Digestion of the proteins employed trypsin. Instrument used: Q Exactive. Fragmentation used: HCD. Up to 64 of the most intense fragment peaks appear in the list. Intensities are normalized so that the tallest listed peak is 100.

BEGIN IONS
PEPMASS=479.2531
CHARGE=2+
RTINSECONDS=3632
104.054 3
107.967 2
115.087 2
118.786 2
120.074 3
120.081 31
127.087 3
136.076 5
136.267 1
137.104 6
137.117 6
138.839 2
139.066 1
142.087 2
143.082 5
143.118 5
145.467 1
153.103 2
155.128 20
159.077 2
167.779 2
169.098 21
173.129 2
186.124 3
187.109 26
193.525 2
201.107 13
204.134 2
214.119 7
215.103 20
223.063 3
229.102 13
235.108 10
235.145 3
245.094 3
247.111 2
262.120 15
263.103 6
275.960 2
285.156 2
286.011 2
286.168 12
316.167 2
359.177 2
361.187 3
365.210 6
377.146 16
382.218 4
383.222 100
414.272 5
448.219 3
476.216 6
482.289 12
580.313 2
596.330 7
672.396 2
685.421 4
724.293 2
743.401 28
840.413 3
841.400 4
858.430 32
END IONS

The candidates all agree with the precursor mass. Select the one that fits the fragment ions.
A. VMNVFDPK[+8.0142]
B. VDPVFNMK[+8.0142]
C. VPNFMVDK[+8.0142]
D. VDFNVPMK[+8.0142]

Option D.

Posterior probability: 0.99
Annotation: 155.128: y1 +K[+8.0142], 286.168: y2 +M, 383.222: y3 +P, 482.289: y4 +V, 596.330: y5 +N, 743.401: y6 +F, 858.430: y7 +D, 215.103: b2 +VD, 476.216: b4 +FN, 137.117: y1-H2O, 365.210: y3-H2O, 840.413: y7-H2O, 841.400: y7-NH3, 187.109: a2, 448.219: a4, 186.124: internal NV-CO, 201.107: internal PM-CO, 214.119: internal NV, 229.102: internal PM, 235.108: internal DF-CO, 262.120: internal FN, 263.103: internal DF, 361.187: internal FNV, 377.146: internal DFN, 104.054: M immonium, 120.081: F immonium